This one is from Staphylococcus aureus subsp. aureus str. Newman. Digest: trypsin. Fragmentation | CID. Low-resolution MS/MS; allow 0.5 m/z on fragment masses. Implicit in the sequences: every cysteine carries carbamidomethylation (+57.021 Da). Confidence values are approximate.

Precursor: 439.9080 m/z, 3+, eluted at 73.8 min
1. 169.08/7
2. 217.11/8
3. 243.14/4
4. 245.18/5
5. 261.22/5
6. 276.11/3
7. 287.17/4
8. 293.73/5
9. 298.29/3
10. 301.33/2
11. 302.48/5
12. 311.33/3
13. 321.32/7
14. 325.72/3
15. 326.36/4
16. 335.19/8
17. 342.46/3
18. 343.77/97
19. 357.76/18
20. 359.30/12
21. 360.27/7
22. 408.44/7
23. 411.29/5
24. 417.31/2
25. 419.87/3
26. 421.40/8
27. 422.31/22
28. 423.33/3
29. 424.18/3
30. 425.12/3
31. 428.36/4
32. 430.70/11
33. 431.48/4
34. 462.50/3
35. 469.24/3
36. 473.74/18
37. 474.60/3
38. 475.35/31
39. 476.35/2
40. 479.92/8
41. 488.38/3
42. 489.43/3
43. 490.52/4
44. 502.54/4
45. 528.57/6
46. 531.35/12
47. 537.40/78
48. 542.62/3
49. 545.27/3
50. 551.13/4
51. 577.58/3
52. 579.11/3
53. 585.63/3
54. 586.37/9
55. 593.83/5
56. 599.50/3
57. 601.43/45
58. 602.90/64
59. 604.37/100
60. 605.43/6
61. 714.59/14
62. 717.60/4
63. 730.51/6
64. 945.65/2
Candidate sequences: {"LMKDIIEDVNK": "secure"}
Elemental formula: C57H100N14O19S; Precursor error: +0.9 ppm; Share of listed intensity explained: 61%; Backbone bonds with an ion: 9 of 10; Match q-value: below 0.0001; Taxon: Staphylococcus aureus; Precursor neutral mass: 1316.702 Da; Order taken from the database: N10-K11
Peak annotations:
245.18: b2
261.22: y2
301.33: b5(2+)
357.76: b6(2+)
359.30: y6(2+)
422.31: b7(2+)
473.74: y8(2+)
475.35: y4
476.35: y4 iso1
479.92: b8(2+)
488.38: b4
537.40: y9(2+)
586.37: b10(2+) or y5-18
601.43: b5
602.90: y10(2+)
604.37: y5
605.43: y5 iso1
714.59: b6
717.60: y6
945.65: y8